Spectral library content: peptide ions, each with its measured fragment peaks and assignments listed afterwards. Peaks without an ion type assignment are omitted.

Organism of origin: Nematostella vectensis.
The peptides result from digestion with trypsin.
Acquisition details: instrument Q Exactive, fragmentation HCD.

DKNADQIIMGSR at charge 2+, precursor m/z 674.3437
```text
[101.072,17] immonium Q
[175.119,21] y1
[186.088,20] int(NA)
[187.072,9] int(AD)
[226.119,70] b2-H2O
[227.102,11] b2-NH3
[242.150,11] int(QI)
[244.093,13] int(DQ)
[244.130,53] b2
[319.174,26] y3
[340.162,13] b3-H2O
[341.146,15] b3-NH3
[358.174,24] b3
[412.182,5] b4-NH3
[429.209,14] b4
[450.214,46] y4
[544.239,19] b5
[563.299,54] y5
[616.824,22] y11(2+)
[665.336,16] p-H2O(2+)
[665.831,29] p-NH3(2+)
[676.384,35] y6
[787.409,13] y7-NH3
[804.441,52] y7
[919.470,53] y8
[990.505,61] y9
[1104.550,100] y10
```
Estimated confidence: near certain